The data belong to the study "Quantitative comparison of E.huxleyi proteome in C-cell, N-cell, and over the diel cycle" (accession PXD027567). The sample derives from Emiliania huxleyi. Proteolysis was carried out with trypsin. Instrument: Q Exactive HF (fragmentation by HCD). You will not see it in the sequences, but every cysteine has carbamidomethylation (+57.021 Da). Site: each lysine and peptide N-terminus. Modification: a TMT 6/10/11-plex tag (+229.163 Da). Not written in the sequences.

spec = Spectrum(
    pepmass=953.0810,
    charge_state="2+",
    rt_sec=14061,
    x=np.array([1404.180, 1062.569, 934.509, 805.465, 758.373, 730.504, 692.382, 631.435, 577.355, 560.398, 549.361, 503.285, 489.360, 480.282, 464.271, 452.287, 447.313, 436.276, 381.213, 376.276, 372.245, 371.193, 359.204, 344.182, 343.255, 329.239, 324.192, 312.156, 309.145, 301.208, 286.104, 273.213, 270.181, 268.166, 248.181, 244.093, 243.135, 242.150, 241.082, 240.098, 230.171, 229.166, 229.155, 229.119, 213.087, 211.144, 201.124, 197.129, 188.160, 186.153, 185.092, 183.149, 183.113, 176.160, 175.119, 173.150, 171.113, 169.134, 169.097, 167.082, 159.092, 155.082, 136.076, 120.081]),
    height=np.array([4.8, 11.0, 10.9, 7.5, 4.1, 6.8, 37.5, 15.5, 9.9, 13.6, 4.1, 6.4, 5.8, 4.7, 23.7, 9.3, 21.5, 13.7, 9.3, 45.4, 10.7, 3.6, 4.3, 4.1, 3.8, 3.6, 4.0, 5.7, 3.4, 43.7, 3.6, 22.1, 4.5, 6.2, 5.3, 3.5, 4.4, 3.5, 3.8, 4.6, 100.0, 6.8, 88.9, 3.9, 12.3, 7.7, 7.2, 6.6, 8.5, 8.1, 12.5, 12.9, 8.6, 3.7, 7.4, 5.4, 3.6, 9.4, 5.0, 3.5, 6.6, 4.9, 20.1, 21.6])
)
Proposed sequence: AYLDIEQIVALAK
ID confidence: very high
Bond coverage: 12 of 12
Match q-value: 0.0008
Observed mass: 1904.147 Da
Ions assigned: 376.28 -> y(1) | 447.31 -> y(2) | 560.40 -> y(3) | 631.44 -> y(4) | 730.50 -> y(5) | 301.21 -> b(1) | 464.27 -> b(2) | 577.36 -> b(3) | 692.38 -> b(4) | 805.47 -> b(5) | 934.51 -> b(6) | 1062.57 -> b(7) | 273.21 -> a(1) | 436.28 -> a(2) | 549.36 -> a(3) | 371.19 -> IEQ internal | 136.08 -> immonium Y | 230.17 -> tag ion